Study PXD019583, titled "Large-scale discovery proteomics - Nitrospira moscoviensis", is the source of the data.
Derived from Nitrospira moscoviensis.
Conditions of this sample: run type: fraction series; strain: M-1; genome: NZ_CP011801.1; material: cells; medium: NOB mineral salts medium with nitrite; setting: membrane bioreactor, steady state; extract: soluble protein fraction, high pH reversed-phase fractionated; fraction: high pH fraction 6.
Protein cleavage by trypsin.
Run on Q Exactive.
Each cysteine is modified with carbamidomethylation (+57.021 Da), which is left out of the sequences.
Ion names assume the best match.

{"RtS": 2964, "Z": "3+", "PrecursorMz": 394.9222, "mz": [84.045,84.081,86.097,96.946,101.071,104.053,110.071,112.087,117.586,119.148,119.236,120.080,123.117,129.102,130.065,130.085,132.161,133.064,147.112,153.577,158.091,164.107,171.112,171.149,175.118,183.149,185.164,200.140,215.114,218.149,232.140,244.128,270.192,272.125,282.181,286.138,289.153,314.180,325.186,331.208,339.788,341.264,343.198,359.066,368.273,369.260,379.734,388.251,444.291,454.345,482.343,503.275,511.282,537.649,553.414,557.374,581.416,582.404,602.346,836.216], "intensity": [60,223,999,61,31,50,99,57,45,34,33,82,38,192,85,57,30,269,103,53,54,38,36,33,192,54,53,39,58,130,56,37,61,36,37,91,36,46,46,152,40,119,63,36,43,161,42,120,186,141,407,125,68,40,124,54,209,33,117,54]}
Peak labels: 147.112 [y1+ +K] | 218.149 [y2+ +A] | 388.251 [y4+ +GL] | 503.275 [y5+ +D] | 602.346 [y6+ +V] | 270.192 [b2+ +RL] | 369.260 [b3+ +V] | 482.343 [b4+ +L] | 581.416 [b5+ +V] | 129.102 [y1-H2O+] | 130.085 [y1-NH3+] | 200.140 [y2-H2O+] | 341.264 [a3+] | 454.345 [a4+] | 553.414 [a5+] | 171.112 [GL internal] | 272.125 [VDG internal] | 286.138 [DGL internal] | 84.081 [imm. K-NH3] | 86.097 [imm. L/I] | 112.087 [imm. R-NH3]
First choice: RLVLVVDGLAK, confident, 99%
Molecular formula: C54H99N15O14 | Calculated monoisotopic mass: 1181.7496 Da | Mass error: -4.1 ppm | Cleavages seen: 8 of 10 | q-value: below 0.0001 | Protein match: Glycine--tRNA ligase beta subunit (glyS, A0A0K2GG37) | Neutral mass: 1181.745 Da | Order not shown by the fragments: R1-L2, G8-L9